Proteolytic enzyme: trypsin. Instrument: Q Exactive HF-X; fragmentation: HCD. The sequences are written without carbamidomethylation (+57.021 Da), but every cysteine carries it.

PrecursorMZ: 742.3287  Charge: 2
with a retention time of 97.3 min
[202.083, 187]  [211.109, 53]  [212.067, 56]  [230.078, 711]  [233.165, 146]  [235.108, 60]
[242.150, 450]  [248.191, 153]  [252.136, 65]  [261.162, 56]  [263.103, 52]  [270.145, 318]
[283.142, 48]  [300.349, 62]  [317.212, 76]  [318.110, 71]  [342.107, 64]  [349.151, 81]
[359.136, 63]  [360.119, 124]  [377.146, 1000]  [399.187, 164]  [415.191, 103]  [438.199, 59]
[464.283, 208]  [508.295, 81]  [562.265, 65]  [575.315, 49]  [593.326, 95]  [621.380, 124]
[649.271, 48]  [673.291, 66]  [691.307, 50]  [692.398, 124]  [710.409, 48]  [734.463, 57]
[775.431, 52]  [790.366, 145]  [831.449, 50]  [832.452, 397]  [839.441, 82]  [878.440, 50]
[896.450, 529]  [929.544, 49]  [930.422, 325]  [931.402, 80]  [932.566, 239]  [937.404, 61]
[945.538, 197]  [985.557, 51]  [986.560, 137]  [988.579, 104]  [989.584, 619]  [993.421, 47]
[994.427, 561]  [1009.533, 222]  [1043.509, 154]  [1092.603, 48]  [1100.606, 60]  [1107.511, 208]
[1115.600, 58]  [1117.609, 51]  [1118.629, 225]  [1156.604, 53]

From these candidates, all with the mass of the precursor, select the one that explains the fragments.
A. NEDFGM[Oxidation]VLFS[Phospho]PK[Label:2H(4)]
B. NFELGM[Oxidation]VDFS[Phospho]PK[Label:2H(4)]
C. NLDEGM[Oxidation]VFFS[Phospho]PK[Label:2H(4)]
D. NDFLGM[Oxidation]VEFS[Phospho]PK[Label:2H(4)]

NDFLGM[Oxidation]VEFS[Phospho]PK[Label:2H(4)], choice D. Matched b and y ions stand at 3 for A, 3 for B, 3 for C and 9 for D.

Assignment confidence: secure
Labelled peaks: a2 (202.083) | b2-H2O (212.067) | b2 (230.078) | int. FL-CO (233.165) | int. DF-CO (235.108) | y2 (248.191) | int. FL (261.162) | int. DF (263.103) | y3-H3PO4 (317.212) | a3 (349.151) | b3-H2O (359.136) | b3-NH3 (360.119) | b3 (377.146) | y3 (415.191) | y4-H3PO4 (464.283) | y5-H3PO4 (593.326) | y5-H2O (673.291) | y5 (691.307) | y6-H3PO4 (692.398) | y6 (790.366) | y8-H3PO4 (896.450) | y7 (937.404) | y8 (994.427) | y9-H3PO4 (1009.533) | y9-CH4SO (1043.509) | y9 (1107.511) | y10-H3PO4 (1156.604)